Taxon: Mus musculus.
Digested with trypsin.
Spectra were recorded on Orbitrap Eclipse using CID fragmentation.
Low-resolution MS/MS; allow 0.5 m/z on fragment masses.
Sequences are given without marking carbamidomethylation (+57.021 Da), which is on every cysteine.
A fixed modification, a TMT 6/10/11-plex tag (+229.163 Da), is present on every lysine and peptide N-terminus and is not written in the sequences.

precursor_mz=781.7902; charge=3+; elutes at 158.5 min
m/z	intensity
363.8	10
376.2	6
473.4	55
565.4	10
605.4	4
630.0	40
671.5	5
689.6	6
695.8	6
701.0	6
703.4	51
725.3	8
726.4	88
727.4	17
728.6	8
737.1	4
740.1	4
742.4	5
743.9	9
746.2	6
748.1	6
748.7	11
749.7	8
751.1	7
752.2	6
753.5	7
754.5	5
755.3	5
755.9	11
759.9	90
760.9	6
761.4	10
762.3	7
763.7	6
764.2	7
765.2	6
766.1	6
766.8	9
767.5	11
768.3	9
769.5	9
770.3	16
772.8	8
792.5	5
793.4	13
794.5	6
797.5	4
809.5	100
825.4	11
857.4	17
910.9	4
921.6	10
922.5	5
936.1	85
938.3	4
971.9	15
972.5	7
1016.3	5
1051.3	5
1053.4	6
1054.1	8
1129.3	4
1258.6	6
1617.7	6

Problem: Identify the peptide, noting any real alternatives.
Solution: LGTAVSEEIEFIVPGVPK
Estimated probability: 99%
Other candidates: none

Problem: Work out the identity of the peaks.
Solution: b13++ = 809.5, b12++ = 759.9, y5 = 726.4, b16++ = 936.1, y2 = 473.4, b11++ = 703.4, b10++ = 630.0, y5 isotope = 727.4, y12++ = 793.4, y6 = 825.4, b9++ = 565.4, y7-NH3 or y15++ = 921.6, y5++ = 363.8, y16++ = 972.5, y1 = 376.2, b10 = 1258.6, b13 = 1617.7, b5 = 671.5, b8 = 1016.3

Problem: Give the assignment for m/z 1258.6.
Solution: The signal at m/z 1258.6 is annotated b10: the first 10 residues (LGTAVSEEIE), charge 1+.

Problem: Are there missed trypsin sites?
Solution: No, none.